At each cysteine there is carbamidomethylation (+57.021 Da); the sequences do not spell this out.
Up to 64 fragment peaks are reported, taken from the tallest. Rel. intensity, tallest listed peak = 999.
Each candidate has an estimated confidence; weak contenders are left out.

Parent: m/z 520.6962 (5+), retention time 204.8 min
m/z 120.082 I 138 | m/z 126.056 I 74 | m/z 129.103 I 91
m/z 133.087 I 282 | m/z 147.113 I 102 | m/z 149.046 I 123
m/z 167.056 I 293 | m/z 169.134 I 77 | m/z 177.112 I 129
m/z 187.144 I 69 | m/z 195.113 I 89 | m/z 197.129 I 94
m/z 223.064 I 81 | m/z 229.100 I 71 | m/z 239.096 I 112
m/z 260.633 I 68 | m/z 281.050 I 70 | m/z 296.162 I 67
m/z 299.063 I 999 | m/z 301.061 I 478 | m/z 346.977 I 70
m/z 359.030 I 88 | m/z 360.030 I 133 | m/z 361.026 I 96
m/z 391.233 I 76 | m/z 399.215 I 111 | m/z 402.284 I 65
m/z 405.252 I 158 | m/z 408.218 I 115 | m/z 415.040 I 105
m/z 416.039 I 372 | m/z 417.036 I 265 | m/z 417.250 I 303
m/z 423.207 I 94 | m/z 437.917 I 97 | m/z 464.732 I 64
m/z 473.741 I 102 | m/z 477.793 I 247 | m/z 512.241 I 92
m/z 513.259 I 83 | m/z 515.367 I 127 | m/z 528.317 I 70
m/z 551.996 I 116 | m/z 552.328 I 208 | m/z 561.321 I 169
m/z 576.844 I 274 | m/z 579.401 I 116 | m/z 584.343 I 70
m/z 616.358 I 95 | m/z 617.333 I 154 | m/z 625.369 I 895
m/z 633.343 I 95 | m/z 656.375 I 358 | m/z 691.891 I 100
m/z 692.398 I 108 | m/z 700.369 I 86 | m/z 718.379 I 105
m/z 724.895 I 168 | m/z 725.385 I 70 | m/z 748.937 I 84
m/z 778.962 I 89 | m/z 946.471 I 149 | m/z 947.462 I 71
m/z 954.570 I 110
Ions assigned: [(147.113, "y1 +K"), (402.284, "y3 +VR"), (515.367, "y4 +I"), (954.570, "y8"), (477.793, "y8++"), (528.317, "y9++ +T"), (576.844, "y10++ +P"), (625.369, "y11++ +P"), (417.250, "y11+++"), (778.962, "y14++ +PPL"), (551.996, "y15+++ +P"), (197.129, "b2 +VP"), (391.233, "b4 +PP"), (617.333, "b6 +PE"), (718.379, "b7 +T"), (946.471, "b9 +PM"), (129.103, "y1-H2O"), (616.358, "y11-H2O++"), (700.369, "b7-H2O"), (169.134, "a2"), (296.162, "PPT internal"), (405.252, "PPPL internal"), (423.207, "PMPP internal"), (633.343, "PMPPPL internal"), (552.328, "y15+++ iso1")]
Best hit: VPPPPETPMPPPLPPTPDQVIVRK (prob. 99%)
Formula: C121H195N29O32S
Calculated monoisotopic mass: 2598.4244 Da
Matched intensity: 39%
Bond coverage: 13 of 23
Source protein: Splicing factor 3A subunit 1 (SF3A1, Q15459)
Location: 368-391
Order taken from the database: V1-P2, P5-E6, P8-M9, P11-L13, P17-V20, V22-R23

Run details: Sample from Homo sapiens. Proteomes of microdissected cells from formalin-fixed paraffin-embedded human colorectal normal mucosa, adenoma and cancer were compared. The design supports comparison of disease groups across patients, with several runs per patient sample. The sample: material: colorectal tissue, microdissected cells (FFPE); clinical group: cancer. The proteins were cleaved with trypsin. Fragmentation used: HCD.